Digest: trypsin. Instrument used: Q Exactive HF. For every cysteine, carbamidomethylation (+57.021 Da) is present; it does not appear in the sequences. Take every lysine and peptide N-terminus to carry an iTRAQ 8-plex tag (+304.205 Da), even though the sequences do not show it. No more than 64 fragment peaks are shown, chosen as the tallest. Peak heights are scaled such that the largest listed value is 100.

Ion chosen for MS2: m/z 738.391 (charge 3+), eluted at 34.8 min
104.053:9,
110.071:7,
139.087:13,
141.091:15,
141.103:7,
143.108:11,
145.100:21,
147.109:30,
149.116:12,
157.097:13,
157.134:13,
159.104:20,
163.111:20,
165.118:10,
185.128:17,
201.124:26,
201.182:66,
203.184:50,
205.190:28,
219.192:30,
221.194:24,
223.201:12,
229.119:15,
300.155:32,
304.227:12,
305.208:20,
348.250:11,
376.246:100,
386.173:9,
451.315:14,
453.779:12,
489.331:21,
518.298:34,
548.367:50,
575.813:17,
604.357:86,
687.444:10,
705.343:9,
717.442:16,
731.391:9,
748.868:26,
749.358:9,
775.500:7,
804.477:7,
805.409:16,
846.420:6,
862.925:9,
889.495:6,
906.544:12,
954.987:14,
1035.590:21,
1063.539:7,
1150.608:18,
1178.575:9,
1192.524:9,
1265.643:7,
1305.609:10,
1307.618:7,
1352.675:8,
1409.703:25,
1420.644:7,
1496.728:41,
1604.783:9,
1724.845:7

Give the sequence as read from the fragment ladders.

Precursor (3+) at m/z 738.391: neutral mass 2212.151 Da.

In the y series, reading runs from the C-terminus and begins at water plus a proton (19.018):
y1 451.315: +432.297 = K(+304.21)
y2 548.367: +97.052 = P
y4 775.500: +227.133 = tentatively A + R, or L/I + N, or Q + V, order unknown
y5 906.544: +131.044 = M
y6 1035.590: +129.046 = E
y7 1150.608: +115.018 = D
y8 1265.643: +115.035 = D
y9 1352.675: +87.032 = S
y10 1409.703: +57.028 = G
y11 1496.728: +87.025 = S
y13 1724.845: +228.117 = tentatively D + L/I, or E + V, order unknown
From the last y ion to the whole peptide (MH+): 488.31 = tentatively A + L/I, after taking off the terminal +304.21, order unknown

b ladder from the N-terminus, baseline proton = 1.007:
b1 376.246: +375.239 = A with the terminal +304.21
b2 489.331: +113.085 = L/I
b3 604.357: +115.026 = D
b4 717.442: +113.085 = L/I
b5 804.477: +87.035 = S
b? 1063.539: +259.062 = an unassigned stretch
b? 1178.575: +115.036 = D
b? 1307.618: +129.043 = E

These steps get as far as ALDLSGSDDEM(227.133 Da)PK, leaving the gaps open. Read L as L or I.

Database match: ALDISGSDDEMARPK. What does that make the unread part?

- AR: calculated 227.138, observed 227.133
Its calculated mass is 2212.162 Da, and the precursor gives 2212.151.

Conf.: confident, 99%
Peak identities:
| m/z | ion |
|---|---|
| 104.053 | immonium M |
| 201.124 | int(IS) |
| 229.119 | int(LD) |
| 348.250 | a1 |
| 376.246 | b1 |
| 451.315 | y1 |
| 453.779 | y5++ |
| 489.331 | b2 |
| 518.298 | y6++ |
| 548.367 | y2 |
| 575.813 | y7++ |
| 604.357 | b3 |
| 687.444 | y3-NH3 |
| 705.343 | y10++ |
| 717.442 | b4 |
| 748.868 | y11++ |
| 775.500 | y4 |
| 804.477 | b5 |
| 805.409 | y12++ |
| 862.925 | y13++ |
| 906.544 | y5 |
| 1035.590 | y6 |
| 1063.539 | b8 |
| 1150.608 | y7 |
| 1178.575 | b9 |
| 1265.643 | y8 |
| 1307.618 | b10 |
| 1352.675 | y9 |
| 1409.703 | y10 |
| 1420.644 | b11-H2O |
| 1496.728 | y11 |
| 1724.845 | y13 |